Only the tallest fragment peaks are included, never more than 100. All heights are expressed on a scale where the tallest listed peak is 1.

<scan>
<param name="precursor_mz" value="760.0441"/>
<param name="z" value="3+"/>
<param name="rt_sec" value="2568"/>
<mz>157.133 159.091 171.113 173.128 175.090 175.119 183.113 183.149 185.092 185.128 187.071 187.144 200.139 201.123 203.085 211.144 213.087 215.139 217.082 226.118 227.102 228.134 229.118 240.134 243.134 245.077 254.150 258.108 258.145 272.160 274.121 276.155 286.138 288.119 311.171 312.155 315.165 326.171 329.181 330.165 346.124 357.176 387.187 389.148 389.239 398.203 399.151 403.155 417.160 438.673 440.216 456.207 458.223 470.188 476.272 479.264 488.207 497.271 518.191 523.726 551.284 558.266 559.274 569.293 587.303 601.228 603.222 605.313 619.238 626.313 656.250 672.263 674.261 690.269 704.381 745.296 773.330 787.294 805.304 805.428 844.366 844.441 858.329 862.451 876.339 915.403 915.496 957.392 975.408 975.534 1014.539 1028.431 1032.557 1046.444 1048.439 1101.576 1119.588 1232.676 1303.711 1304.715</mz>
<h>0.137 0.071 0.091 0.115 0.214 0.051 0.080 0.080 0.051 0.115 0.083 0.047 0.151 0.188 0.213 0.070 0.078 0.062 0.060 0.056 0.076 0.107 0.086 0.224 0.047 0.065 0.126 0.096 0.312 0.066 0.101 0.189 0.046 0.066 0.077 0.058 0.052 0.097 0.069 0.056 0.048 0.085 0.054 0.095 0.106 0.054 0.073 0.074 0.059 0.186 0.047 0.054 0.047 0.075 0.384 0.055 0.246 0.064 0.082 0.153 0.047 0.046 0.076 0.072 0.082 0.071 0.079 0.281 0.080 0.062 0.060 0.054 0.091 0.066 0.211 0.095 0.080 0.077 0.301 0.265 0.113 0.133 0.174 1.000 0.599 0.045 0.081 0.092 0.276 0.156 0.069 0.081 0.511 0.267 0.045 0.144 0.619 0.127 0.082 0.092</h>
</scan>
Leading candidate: MAADETADAVAISGLGTVESIEK
Est. probability: 99%
Alternatives: -
PTMs: none; Elemental formula: C95H160N24O38S; Theoretical neutral mass: 2277.1046 Da; Error: +2.6 ppm; Share of listed intensity explained: 75%; Protein's organism: Methanothermobacter thermautotrophicus; Stretches of unproven order: M1-A2, E22-K23
Annotated peaks: 157.133 int(AI-CO), 171.113 int(AV), 173.128 int(IS-CO), 175.090 a2, 183.113 int(IS-H2O), 185.128 int(AI), 187.071 int(AD), 201.123 int(IS), 203.085 b2, 215.139 int(IE-CO), 217.082 int(ES), 228.134 int(GLG), 229.118 int(VE), 243.134 int(IE), 245.077 int(DE), 254.150 int(AIS-H2O), 258.108 int(AAD), 258.145 y2-H2O, 272.160 int(AIS), 274.121 b3, 276.155 y2, 286.138 int(DAV), 288.119 int(TAD), 312.155 int(TVE-H2O), 315.165 int(SGLG), 329.181 int(AISG), 330.165 int(TVE), 346.124 int(DET), 357.176 int(ADAV), 387.187 int(GTVE), 389.148 b4, 389.239 y3, 417.160 int(ADET), 476.272 y4, 479.264 y9-H2O²⁺, 518.191 b5, 587.303 y5-H2O, 601.228 b6-H2O, 605.313 y5, 619.238 b6, 672.263 b7-H2O, 690.269 b7, 704.381 y6, 787.294 b8-H2O, 805.304 b8, 805.428 y7, 844.441 y8-H2O, 858.329 b9-H2O, 862.451 y8, 876.339 b9, 957.392 b10-H2O, 975.408 b10, 975.534 y9, 1014.539 y10-H2O, 1028.431 b11-H2O, 1032.557 y10, 1046.444 b11, 1101.576 y11-H2O, 1119.588 y11, 1232.676 y12, 1303.711 y13, 1304.715 y13 M+1

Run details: The sample: organism: SEM1b microbial consortium (Ruminiclostridium thermocellum, Coprothermobacter proteolyticus, Methanothermobacter thermautotrophicus and others); material: cells from culture; medium: spruce cellulose medium; time: 13 h. Digestion protease: trypsin. Fragmentation was carried out by HCD, with Q Exactive as the instrument.